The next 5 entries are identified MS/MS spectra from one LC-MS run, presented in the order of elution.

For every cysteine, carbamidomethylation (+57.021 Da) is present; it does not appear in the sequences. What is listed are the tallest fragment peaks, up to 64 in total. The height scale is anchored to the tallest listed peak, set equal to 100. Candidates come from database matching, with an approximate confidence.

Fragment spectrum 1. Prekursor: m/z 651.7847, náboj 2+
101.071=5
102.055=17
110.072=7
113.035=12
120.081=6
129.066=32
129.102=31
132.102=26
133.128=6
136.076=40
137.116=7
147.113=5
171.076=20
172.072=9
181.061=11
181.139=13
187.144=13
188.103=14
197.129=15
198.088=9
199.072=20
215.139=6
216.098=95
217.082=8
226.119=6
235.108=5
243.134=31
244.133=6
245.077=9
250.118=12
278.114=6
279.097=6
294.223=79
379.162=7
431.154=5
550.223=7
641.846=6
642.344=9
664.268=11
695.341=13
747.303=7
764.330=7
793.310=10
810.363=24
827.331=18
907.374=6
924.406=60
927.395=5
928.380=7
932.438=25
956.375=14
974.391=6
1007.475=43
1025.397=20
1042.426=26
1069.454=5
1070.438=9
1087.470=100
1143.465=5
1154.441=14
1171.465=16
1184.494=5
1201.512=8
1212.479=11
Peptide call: TNYNDRYDEI
Certainty: confident
Ion assignments: 132.102 y1+ | 695.341 y5+ | 810.363 y6+ | 924.406 y7+ | 1087.470 y8+ | 1201.512 y9+ | 216.098 b2+ | 379.162 b3+ | 764.330 b6+ | 927.395 b7+ | 1042.426 b8+ | 1171.465 b9+ | 243.134 y2-H2O+ | 907.374 y7-NH3+ | 1069.454 y8-H2O+ | 1070.438 y8-NH3+ | 1184.494 y9-NH3+ | 198.088 b2-H2O+ | 199.072 b2-NH3+ | 747.303 b6-NH3+ | 1025.397 b8-NH3+ | 1154.441 b9-NH3+ | 188.103 a2+ | 1143.465 a9+ | 217.082 int(DE-CO) | 245.077 int(DE) | 250.118 int(NY-CO) | 278.114 int(NY) | 279.097 int(YD) | 550.223 int(DRYD) | 102.055 imm(E) | 136.076 imm(Y)

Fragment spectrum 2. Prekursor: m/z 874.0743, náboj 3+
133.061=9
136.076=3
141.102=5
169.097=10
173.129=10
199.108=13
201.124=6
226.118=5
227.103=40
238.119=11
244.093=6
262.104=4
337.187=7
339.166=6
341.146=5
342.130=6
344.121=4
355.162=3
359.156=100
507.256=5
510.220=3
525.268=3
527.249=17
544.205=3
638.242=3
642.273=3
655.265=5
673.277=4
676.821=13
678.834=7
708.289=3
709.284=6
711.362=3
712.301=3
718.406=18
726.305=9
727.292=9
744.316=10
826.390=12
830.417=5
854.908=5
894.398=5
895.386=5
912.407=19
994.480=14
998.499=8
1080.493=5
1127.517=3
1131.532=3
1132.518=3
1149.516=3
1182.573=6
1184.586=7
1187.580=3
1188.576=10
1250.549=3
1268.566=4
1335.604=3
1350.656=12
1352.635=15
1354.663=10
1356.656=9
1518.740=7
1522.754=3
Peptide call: SLNGGDEAPAPASTPQEDKLDPAPEN
Certainty: probable
Ion assignments: 133.061 y1+ | 262.104 y2+ | 359.156 y3+ | 527.249 y5+ | 642.273 y6+ | 1127.517 y10+ | 1352.635 y12+ | 676.821 y12++ | 854.908 y16++ | 201.124 b2+ | 673.277 b7+ | 744.316 b8+ | 912.407 b10+ | 1080.493 b12+ | 1268.566 b14+ | 1131.532 b23++ | 244.093 y2-H2O+ | 341.146 y3-H2O+ | 342.130 y3-NH3+ | 510.220 y5-NH3+ | 1335.604 y12-NH3+ | 355.162 b4-NH3+ | 655.265 b7-H2O+ | 726.305 b8-H2O+ | 727.292 b8-NH3+ | 894.398 b10-H2O+ | 895.386 b10-NH3+ | 1149.516 b13-H2O+ | 173.129 a2+ | 141.102 int(AP-CO) | 169.097 int(AP) | 199.108 int(TP) | 226.118 int(PQ) | 227.103 int(PE) | 337.187 int(APAP) | 344.121 int(NGGD) | 525.268 int(PAPAST)

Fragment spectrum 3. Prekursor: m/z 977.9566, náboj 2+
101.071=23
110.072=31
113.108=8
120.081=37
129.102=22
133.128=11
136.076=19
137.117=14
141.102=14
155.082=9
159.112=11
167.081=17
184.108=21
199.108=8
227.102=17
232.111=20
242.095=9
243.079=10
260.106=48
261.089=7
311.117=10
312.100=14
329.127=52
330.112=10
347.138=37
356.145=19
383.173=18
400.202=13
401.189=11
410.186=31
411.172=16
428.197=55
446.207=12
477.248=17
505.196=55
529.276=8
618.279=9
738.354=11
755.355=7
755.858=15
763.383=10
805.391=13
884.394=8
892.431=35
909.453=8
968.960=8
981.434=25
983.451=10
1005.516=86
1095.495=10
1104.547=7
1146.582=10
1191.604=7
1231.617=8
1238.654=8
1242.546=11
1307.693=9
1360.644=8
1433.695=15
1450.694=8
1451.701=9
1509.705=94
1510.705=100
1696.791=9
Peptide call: QMSVPGIFNPHEIPEEM
Certainty: confident
Ion assignments: 505.196 y4+ | 618.279 y5+ | 981.434 y8+ | 1242.546 y10+ | 1509.705 y13+ | 755.355 y13++ | 260.106 b2+ | 347.138 b3+ | 446.207 b4+ | 261.089 y2-H2O+ | 242.095 b2-H2O+ | 243.079 b2-NH3+ | 329.127 b3-H2O+ | 330.112 b3-NH3+ | 428.197 b4-H2O+ | 1433.695 b13-NH3+ | 101.071 a1+ | 232.111 a2+ | 155.082 int(PG) | 199.108 int(PE-CO) | 227.102 int(PE) | 356.145 int(PEE) | 477.248 int(PHEI) | 529.276 int(PGIFN) | 110.072 imm(H) | 120.081 imm(F) | 1510.705 y13+ iso1

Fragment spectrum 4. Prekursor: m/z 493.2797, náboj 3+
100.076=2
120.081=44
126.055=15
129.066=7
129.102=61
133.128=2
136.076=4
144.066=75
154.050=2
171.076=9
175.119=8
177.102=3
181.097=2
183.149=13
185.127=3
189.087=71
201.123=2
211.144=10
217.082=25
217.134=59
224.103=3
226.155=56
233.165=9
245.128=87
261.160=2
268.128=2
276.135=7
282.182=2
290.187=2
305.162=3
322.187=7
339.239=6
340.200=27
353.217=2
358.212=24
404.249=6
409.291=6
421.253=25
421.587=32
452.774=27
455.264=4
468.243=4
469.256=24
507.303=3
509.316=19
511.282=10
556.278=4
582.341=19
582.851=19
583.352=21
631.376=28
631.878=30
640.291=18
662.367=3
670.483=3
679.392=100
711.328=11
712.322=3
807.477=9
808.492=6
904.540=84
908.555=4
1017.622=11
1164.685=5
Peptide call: DTPFLPKPLFFR
Certainty: confident
Ion assignments: 175.119 y1+ | 322.187 y2+ | 469.256 y3+ | 582.341 y4+ | 679.392 y5+ | 340.200 y5++ | 404.249 y6++ | 904.540 y7+ | 452.774 y7++ | 1017.622 y8+ | 509.316 y8++ | 1164.685 y9+ | 582.851 y9++ | 631.376 y10++ | 421.253 y10+++ | 217.082 b2+ | 305.162 y2-NH3+ | 662.367 y5-NH3+ | 556.278 b5-H2O+ | 189.087 a2+ | 183.149 int(LP-CO) | 211.144 int(LP) | 217.134 int(PF-CO) | 226.155 int(PK) | 233.165 int(FL-CO) | 245.128 int(PF) | 261.160 int(FL) | 339.239 int(LPK) | 358.212 int(PFL) | 455.264 int(PFLP) | 120.081 imm(F) | 421.587 y10+++ iso1 | 583.352 y9++ iso1 | 631.878 y10++ iso1

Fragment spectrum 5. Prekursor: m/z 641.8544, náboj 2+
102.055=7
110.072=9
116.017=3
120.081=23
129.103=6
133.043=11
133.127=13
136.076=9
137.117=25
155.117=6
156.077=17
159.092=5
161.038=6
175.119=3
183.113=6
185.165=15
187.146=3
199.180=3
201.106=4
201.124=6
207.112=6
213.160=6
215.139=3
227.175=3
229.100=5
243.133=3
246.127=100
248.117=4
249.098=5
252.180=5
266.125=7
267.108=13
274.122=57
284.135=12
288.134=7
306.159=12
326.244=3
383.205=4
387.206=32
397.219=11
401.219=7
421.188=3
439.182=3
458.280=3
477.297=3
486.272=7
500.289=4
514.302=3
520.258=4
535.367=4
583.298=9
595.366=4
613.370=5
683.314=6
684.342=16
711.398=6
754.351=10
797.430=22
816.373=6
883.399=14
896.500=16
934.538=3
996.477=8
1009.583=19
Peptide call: CILVITWIQH
Certainty: confident
Ion assignments: 156.077 y1+ | 284.135 y2+ | 397.219 y3+ | 583.298 y4+ | 684.342 y5+ | 797.430 y6+ | 896.500 y7+ | 1009.583 y8+ | 274.122 b2+ | 387.206 b3+ | 486.272 b4+ | 266.125 y2-H2O+ | 267.108 y2-NH3+ | 133.043 a1+ | 246.127 a2+ | 458.280 a4+ | 185.165 int(LV-CO) | 187.146 int(IT-CO) | 199.180 int(IL-CO) | 213.160 int(LV) | 215.139 int(IT) | 227.175 int(IL) | 288.134 int(TW) | 326.244 int(ILV) | 383.205 int(ITW-H2O) | 401.219 int(ITW) | 500.289 int(VITW) | 514.302 int(ITWI) | 110.072 imm(H) | 159.092 imm(W)

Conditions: The sample analysed here came from Homo sapiens. The study asks which proteins lenalidomide targets for ubiquitination and degradation in myeloid cells relevant to del(5q) myelodysplastic syndrome. Triplex SILAC-labelled cells treated with DMSO or lenalidomide at several doses were mixed and analysed both after diGly (K-ε-GG) ubiquitin remnant enrichment and at the whole proteome level, each with two label-swapped replicates and basic reversed-phase fractionation. The sample: extract: whole proteome; method: triplex SILAC (light/medium/heavy), basic reversed-phase fractionation, Q Exactive; silac mix: light DMSO, medium lenalidomide 1 uM, heavy lenalidomide 10 uM; fraction: 06. Fragmentation mode: HCD.